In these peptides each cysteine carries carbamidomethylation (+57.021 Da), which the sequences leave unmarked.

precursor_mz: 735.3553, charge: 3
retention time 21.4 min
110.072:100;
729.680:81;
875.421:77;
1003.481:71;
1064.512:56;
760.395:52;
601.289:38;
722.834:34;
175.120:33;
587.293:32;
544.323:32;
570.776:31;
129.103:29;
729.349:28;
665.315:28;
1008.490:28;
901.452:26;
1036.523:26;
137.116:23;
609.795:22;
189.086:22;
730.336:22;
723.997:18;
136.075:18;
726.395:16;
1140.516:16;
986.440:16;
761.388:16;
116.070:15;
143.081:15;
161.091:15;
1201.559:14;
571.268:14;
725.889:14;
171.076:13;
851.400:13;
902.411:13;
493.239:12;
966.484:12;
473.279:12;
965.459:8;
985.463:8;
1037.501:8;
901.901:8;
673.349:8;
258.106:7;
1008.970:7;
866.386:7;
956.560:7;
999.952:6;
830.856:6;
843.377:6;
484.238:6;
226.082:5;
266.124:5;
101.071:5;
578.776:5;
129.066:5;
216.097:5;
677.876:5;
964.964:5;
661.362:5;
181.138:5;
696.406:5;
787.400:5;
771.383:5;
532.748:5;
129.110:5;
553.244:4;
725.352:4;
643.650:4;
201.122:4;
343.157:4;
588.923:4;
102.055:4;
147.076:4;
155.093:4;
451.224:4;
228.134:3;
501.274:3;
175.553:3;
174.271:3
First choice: STSQVRQNYHQDSEAAINR
Match probability: 99%
Intensity explained: 70%
Backbone bonds with an ion: 13 of 18
Neutral mass: 2203.044 Da
Residues whose order the peaks leave open: S1-T2, Q4-V5, R6-Q7, S13-E14, I17-N18
Peak labels: 175.120 y(1), 473.279 y(4), 544.323 y(5), 760.395 y(7), 875.421 y(8), 1003.481 y(9), 570.776 y(10)++, 851.400 y(14)++, 964.964 y(16)++, 643.650 y(16)+++, 1008.490 y(17)++, 189.086 b(2), 787.400 b(7), 901.452 b(8), 451.224 b(8)++, 1064.512 b(9), 1201.559 b(10), 601.289 b(10)++, 665.315 b(11)++, 722.834 b(12)++, 830.856 b(14)++, 866.386 b(15)++, 901.901 b(16)++, 985.463 y(9)-H2O, 986.440 y(9)-NH3, 493.239 y(9)-H2O++, 171.076 b(2)-H2O, 258.106 b(3)-H2O, 161.091 a(2), 729.349 precursor-H2O+++, 729.680 precursor-NH3+++, 143.081 internal AA, 216.097 internal SQ, 228.134 internal QV, 266.124 internal HQ, 101.071 Q immonium, 102.055 E immonium, 110.072 H immonium, 136.075 Y immonium, 902.411 b(16)++ iso1, 965.459 y(16)++ iso1

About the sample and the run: This one is from Homo sapiens. Recorded for this sample: material: cell lysate; method: SILAC, Q Exactive; silac pair: MCF-10A vs MCF-7. The method of fragmentation was HCD.